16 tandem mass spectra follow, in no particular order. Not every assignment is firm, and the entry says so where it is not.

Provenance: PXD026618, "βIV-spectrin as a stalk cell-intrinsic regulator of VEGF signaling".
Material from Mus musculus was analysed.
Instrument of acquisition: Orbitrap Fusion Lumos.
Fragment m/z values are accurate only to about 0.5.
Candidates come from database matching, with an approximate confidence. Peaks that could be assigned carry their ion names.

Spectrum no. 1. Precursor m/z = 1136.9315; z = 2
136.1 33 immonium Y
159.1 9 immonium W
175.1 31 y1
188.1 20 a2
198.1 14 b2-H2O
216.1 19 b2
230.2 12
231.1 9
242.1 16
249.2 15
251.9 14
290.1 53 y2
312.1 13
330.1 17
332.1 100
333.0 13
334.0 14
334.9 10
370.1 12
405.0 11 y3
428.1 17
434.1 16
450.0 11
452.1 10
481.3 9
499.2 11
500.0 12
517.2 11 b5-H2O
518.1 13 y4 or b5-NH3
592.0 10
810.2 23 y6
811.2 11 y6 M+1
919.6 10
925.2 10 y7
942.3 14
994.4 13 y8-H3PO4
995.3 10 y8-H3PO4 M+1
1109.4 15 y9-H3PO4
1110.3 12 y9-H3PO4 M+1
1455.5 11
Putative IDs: {"NTFTAWSEEDS[Phospho]DYEIDDR": 0.60, "NTFT[Phospho]AWSEEDSDYEIDDR": 0.20, "NTFTAWS[Phospho]EEDSDYEIDDR": 0.15}
The site of the modification is ambiguous.
Organism: Mus musculus

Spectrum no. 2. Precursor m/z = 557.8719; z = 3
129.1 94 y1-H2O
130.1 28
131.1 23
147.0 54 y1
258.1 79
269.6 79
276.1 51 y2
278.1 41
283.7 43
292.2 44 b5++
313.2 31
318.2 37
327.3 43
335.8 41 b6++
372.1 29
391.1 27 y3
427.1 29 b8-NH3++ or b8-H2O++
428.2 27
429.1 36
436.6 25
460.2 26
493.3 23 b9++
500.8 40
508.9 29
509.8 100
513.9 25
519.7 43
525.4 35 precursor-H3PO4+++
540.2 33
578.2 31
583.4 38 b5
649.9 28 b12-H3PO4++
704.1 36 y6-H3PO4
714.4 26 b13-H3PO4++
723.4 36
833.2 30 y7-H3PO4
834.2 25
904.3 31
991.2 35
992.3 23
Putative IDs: {"KDDSHSAEDS[Phospho]EDEK": 0.99}
Mods: phosphorylation on S10; Monoisotopic mass: 1670.5945 Da; Bond coverage: 6 of 13; Organism: Mus musculus

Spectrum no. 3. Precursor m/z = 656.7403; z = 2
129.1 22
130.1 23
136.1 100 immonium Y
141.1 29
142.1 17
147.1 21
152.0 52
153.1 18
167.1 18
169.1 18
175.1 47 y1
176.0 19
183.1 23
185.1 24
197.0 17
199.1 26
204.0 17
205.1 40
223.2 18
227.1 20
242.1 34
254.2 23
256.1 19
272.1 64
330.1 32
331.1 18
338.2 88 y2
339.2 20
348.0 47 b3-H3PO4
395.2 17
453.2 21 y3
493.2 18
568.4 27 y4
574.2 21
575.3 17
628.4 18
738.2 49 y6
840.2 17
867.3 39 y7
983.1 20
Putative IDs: {"S[Phospho]YDEGLDDYR": 0.98}
Mods: phosphorylation on S1; Monoisotopic mass: 1311.4656 Da; Bond coverage: 6 of 9; Organism: Mus musculus

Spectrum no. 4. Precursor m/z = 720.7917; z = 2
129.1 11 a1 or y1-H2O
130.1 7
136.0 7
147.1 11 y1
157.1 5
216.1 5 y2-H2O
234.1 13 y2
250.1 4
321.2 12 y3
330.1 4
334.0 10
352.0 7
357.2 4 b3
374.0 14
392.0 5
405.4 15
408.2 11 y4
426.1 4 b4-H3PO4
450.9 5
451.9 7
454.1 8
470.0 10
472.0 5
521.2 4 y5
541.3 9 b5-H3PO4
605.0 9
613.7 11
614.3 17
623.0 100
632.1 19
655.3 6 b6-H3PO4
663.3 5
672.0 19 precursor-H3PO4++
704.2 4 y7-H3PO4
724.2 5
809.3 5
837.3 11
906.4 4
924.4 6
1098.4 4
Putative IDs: {"RTVS[Phospho]DNS[Phospho]LSSSK": 0.50, "RT[Phospho]VSDNS[Phospho]LSSSK": 0.45}
The site of the modification is ambiguous.
Organism: Mus musculus

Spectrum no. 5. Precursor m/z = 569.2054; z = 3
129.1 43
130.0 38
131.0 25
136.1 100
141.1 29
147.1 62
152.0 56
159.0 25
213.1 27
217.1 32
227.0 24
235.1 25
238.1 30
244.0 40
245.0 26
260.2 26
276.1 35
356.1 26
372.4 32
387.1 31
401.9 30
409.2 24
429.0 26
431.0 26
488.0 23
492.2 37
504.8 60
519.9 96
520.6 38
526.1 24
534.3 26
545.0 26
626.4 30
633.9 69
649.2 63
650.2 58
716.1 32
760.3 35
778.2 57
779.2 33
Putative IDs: unknown

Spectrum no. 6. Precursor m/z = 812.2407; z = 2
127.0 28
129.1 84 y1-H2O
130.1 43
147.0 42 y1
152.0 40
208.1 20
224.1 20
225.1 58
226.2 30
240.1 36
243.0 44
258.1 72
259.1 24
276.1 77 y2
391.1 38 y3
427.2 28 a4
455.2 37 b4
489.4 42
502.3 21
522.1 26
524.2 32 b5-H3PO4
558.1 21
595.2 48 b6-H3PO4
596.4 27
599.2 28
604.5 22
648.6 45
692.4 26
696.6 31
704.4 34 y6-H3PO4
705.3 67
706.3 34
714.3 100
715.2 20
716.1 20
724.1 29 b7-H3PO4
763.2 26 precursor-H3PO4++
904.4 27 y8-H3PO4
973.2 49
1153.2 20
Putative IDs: {"DDSHS[Phospho]AEDS[Phospho]EDEK": 0.95}
Mods: phosphorylation on S5 and phosphorylation on S9; Monoisotopic mass: 1622.4659 Da; Bond coverage: 4 of 12; Organism: Mus musculus

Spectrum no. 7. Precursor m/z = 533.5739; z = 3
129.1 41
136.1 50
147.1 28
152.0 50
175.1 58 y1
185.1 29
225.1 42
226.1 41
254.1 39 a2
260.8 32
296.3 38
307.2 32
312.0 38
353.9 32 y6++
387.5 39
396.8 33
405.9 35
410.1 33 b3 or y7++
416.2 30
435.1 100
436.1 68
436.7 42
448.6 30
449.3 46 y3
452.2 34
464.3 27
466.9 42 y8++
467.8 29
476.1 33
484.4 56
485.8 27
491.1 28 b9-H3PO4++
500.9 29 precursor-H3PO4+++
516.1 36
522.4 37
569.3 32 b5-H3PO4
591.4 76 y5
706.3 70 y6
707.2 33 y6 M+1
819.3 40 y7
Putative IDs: {"NS[Phospho]QEQLLDAAHHR": 0.99}
Mods: phosphorylation on S2; Monoisotopic mass: 1597.6998 Da; Bond coverage: 6 of 12; Organism: Mus musculus

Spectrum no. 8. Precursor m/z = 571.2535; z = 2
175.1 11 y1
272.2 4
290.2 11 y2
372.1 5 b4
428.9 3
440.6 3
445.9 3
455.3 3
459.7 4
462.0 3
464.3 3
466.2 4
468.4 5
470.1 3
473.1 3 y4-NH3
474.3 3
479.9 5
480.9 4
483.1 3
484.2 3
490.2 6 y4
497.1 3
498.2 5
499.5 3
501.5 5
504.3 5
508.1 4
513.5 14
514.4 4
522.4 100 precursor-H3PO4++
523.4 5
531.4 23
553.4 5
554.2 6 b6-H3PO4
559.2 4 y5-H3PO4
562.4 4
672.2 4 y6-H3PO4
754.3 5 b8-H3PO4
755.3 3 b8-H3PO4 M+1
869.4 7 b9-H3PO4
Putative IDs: {"AGSRLS[Phospho]AEDR": 0.95}
Mods: phosphorylation on S6; Monoisotopic mass: 1140.4925 Da; Bond coverage: 4 of 9; Organism: Mus musculus

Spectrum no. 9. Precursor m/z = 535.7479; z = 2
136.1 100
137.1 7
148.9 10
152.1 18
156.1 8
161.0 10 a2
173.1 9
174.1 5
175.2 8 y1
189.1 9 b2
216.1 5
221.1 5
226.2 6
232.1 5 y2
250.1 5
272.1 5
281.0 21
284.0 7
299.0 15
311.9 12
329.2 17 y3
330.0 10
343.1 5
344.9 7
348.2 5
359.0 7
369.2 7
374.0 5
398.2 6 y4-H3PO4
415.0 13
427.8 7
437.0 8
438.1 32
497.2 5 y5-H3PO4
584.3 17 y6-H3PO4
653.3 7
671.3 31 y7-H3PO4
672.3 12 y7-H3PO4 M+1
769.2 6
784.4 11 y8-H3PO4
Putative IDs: {"TSLSSVS[Phospho]PGR": 0.95}
Mods: phosphorylation on S7; Monoisotopic mass: 1069.4805 Da; Bond coverage: 4 of 9; Organism: Mus musculus

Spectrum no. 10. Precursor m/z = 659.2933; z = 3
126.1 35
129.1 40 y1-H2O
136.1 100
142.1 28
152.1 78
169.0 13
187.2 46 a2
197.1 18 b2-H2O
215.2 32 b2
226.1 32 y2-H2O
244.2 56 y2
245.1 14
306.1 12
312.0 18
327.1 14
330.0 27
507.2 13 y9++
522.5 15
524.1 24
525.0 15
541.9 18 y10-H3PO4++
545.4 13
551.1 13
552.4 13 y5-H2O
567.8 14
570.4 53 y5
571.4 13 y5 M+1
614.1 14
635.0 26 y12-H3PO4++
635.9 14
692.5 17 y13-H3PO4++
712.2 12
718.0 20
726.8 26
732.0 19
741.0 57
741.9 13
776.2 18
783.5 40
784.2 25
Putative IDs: {"LTLS[Phospho]DGES[Phospho]GEEKPTKPK": 0.75, "LT[Phospho]LSDGES[Phospho]GEEKPTKPK": 0.20}
The site of the modification is ambiguous.
Organism: Mus musculus

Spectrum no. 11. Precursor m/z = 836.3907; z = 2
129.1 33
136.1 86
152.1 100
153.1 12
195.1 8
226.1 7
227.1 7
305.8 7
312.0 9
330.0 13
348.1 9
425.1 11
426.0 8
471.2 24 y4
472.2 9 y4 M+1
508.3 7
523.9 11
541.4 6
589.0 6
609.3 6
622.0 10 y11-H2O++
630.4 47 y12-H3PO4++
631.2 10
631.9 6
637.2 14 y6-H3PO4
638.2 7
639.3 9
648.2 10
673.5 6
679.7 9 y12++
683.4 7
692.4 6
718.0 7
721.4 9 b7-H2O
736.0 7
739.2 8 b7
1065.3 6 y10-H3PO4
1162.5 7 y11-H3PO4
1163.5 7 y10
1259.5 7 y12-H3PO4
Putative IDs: {"DAKPPTEPTPS[Phospho]PQAR": 0.85, "DAKPPTEPT[Phospho]PSPQAR": 0.10}
The site of the modification is ambiguous.
Mods: phosphorylation on S11; Monoisotopic mass: 1670.7665 Da; Bond coverage: 4 of 14; Organism: Mus musculus

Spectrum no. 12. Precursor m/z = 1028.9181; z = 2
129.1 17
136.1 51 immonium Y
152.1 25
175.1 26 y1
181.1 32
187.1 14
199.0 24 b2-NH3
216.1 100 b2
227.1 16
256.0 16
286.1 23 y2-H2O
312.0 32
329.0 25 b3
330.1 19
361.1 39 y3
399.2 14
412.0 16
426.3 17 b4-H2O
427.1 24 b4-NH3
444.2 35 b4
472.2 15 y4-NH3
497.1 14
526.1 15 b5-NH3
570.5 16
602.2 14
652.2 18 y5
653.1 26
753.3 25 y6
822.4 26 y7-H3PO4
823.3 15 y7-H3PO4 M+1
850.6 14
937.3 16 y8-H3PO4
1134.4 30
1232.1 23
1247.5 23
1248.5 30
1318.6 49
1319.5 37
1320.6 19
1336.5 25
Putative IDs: {"SQIDVALS[Phospho]QDS[Phospho]TYQGER": 0.90, "SQIDVALS[Phospho]QDST[Phospho]YQGER": 0.05}
The site of the modification is ambiguous.
Mods: phosphorylation on S8 and phosphorylation on S11; Monoisotopic mass: 2055.8188 Da; Bond coverage: 7 of 16; Organism: Mus musculus

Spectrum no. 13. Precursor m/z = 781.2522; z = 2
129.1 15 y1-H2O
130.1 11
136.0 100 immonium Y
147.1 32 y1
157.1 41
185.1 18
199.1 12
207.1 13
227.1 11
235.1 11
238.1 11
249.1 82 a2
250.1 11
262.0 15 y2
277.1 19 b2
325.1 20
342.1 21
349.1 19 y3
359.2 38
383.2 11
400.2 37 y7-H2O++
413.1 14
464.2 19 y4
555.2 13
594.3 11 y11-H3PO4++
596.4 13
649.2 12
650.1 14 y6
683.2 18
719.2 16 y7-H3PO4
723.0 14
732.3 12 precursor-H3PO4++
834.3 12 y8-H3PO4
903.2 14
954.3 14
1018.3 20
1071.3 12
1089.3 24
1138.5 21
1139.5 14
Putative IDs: {"LYADS[Phospho]DS[Phospho]GEDSDK": 0.99}
Mods: phosphorylation on S5 and phosphorylation on S7; Monoisotopic mass: 1560.4906 Da; Bond coverage: 6 of 12; Organism: Mus musculus

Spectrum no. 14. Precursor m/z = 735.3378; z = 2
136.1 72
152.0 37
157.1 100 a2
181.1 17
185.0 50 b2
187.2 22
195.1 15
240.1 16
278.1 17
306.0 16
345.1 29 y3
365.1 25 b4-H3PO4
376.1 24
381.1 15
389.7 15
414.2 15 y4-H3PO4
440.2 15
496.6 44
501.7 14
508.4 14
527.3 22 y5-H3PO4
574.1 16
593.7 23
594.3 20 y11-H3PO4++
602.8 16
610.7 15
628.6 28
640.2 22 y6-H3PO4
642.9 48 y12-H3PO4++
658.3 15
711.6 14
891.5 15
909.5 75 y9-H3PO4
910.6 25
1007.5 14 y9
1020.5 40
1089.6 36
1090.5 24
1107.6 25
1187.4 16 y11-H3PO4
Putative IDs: {"SPPT[Phospho]PTALLS[Phospho]PTK": 0.80, "S[Phospho]PPTPTALLS[Phospho]PTK": 0.10}
The site of the modification is ambiguous.
Organism: Mus musculus

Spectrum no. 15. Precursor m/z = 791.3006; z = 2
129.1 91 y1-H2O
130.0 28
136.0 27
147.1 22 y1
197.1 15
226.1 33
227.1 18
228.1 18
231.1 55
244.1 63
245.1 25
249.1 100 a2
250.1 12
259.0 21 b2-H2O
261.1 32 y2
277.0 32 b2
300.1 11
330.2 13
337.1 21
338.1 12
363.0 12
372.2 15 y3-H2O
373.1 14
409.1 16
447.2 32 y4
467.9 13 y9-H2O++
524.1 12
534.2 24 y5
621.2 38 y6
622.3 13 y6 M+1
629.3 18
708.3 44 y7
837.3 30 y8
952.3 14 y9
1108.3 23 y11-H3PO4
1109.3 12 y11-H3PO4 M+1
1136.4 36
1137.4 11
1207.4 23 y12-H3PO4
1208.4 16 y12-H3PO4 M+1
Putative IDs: {"EFVS[Phospho]SDESSSGENK": 0.70, "EFVSS[Phospho]DESSSGENK": 0.25}
The site of the modification is ambiguous.
Organism: Mus musculus

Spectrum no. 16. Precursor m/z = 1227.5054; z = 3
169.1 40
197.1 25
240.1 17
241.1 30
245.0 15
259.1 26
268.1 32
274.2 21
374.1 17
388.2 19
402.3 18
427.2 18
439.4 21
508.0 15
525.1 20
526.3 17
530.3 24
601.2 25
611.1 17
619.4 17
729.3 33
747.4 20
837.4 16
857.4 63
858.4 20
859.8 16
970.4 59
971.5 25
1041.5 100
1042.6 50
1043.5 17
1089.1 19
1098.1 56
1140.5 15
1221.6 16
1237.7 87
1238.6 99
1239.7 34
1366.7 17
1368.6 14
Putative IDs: no confident match